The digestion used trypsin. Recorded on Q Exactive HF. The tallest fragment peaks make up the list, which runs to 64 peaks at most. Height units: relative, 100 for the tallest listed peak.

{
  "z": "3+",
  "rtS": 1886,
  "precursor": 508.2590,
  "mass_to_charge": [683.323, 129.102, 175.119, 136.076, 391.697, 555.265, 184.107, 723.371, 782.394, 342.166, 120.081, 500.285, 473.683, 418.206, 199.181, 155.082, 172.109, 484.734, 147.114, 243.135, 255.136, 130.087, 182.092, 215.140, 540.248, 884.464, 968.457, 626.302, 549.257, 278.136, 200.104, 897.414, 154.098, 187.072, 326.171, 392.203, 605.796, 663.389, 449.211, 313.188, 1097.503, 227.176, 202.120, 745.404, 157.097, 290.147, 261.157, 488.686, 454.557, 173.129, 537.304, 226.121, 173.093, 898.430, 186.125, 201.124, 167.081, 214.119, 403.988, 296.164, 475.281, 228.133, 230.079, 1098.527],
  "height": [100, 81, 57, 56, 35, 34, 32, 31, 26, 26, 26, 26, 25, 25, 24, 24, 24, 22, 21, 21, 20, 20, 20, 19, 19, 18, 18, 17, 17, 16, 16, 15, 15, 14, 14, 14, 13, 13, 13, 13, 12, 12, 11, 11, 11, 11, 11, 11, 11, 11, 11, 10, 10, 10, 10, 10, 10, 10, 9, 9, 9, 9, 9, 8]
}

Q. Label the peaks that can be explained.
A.
175.119,y1
290.147,y2
418.206,y3
555.265,y4
278.136,y4^2+
626.302,y5
683.323,y6
342.166,y6^2+
782.394,y7
391.697,y7^2+
897.414,y8
449.211,y8^2+
968.457,y9
484.734,y9^2+
1097.503,y10
549.257,y10^2+
605.796,y11^2+
200.104,b2
313.188,b3
540.248,y10-H2O^2+
182.092,b2-H2O
296.164,b3-NH3
537.304,b5-H2O
723.371,b7-H2O
172.109,a2
129.102,internal-VG-CO
157.097,internal-VG
187.072,internal-AD
199.181,internal-LL-CO
215.140,internal-LE-CO
227.176,internal-LL
228.133,internal-VGA
243.135,internal-LE

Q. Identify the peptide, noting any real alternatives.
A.
1. QALLEADVGAHQDR	secure, 99%

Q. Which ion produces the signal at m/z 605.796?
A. The ion y11^2+ gives the peak at m/z 605.796; it corresponds to the last 11 residues (LEADVGAHQDR), charge 2+.